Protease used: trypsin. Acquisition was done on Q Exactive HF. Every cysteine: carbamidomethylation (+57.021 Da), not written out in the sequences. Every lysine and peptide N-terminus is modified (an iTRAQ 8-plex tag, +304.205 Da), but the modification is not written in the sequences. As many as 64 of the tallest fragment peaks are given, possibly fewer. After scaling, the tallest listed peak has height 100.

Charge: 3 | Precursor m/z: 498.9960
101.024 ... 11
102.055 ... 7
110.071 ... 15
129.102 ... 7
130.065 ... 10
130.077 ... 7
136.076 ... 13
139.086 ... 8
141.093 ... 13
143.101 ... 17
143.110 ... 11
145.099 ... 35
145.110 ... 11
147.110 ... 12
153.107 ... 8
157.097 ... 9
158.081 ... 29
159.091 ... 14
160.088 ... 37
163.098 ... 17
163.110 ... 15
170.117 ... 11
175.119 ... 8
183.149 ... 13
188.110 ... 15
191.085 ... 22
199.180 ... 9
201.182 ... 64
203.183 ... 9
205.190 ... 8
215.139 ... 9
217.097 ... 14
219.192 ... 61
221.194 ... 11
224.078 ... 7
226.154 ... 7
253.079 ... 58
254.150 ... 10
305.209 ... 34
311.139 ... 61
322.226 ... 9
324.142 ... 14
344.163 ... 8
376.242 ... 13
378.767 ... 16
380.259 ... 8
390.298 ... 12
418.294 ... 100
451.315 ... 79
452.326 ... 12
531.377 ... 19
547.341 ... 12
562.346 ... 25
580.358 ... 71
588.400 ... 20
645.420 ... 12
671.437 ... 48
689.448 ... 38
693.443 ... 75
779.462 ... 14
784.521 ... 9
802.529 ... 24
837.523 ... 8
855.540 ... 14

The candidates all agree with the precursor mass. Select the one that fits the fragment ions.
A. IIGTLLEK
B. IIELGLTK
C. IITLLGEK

Candidate A. Matching b and y ions: 8 for A, 3 for B and 4 for C.

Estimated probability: 0.99
Labelled peaks: 102.055 -> immonium E, 305.209 -> intact tag, 390.298 -> a1, 418.294 -> b1, 451.315 -> y1, 531.377 -> b2, 562.346 -> y2-H2O, 580.358 -> y2, 588.400 -> b3, 671.437 -> b4-H2O, 689.448 -> b4, 693.443 -> y3, 784.521 -> b5-H2O, 802.529 -> b5